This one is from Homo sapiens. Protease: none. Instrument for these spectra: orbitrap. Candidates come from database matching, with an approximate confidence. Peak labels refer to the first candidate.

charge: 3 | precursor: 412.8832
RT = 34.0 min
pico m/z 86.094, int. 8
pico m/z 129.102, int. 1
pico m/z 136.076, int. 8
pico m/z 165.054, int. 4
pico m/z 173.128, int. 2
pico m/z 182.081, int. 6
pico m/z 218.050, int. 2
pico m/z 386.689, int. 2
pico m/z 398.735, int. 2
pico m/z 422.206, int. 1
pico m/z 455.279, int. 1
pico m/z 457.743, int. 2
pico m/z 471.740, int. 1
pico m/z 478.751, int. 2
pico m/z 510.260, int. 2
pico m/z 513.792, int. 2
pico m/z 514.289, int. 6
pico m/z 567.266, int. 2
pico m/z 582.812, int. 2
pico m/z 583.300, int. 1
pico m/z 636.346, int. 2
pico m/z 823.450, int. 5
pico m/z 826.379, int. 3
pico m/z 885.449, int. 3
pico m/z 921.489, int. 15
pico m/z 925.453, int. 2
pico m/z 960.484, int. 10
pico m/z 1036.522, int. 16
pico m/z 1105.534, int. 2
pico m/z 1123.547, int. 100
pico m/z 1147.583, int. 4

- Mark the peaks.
  86.094 -> immonium L/I, 136.076 -> immonium Y, 173.128 -> a2+, 182.081 -> y1+, 478.751 -> b8++, 636.346 -> y5+, 885.449 -> b7+, 921.489 -> y7+, 1036.522 -> y8+, 1105.534 -> y9-H2O+, 1123.547 -> y9+

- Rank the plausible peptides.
  LSDREQRAVY
Certainty: high
Other contenders: SIDRYHAIVY (very low)

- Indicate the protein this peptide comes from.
  DnaJ homolog subfamily C member 9 (DNAJC9, Q8WXX5), residues 69 to 78.

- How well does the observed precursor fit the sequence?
  The expected m/z is 412.8826, making the error +1.6 ppm.

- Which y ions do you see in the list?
  y1, y5, y7, y8 and y9.

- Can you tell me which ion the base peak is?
  At m/z 1123.547: y9+, corresponding to the last 9 residues (SDREQRAVY), charge 1+.